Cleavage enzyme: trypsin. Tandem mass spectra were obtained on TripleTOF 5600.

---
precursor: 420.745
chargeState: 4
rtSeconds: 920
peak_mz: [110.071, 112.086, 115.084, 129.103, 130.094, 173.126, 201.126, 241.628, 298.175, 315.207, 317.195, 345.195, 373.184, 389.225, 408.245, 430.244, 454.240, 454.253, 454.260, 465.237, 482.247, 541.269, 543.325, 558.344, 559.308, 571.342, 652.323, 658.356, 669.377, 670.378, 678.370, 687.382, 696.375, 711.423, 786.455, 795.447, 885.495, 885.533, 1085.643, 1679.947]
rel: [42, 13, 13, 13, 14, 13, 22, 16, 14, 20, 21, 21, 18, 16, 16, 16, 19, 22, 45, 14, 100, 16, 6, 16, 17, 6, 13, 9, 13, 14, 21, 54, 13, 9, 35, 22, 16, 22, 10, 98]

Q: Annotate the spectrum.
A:
* 110.07 = Imm-H
* 129.10 = y1-H2O
* 201.13 = y2-NH3
* 241.63 = b4++
* 298.18 = y3-NH3
* 315.21 = y3
* 317.20 = a3
* 345.20 = b3
* 373.18 = ESR internal
* 389.23 = b7-H2O++
* 454.25 = a4
* 482.25 = b4
* 543.33 = y10++
* 558.34 = y5
* 669.38 = y6-H2O
* 678.37 = b6-H2O
* 687.38 = y6
* 696.38 = b6
* 786.46 = y7
* 795.45 = b7
* 885.53 = y8
* 1085.64 = y10

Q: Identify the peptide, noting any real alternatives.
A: RTSHITVVVESRPAK [near certain, 99%]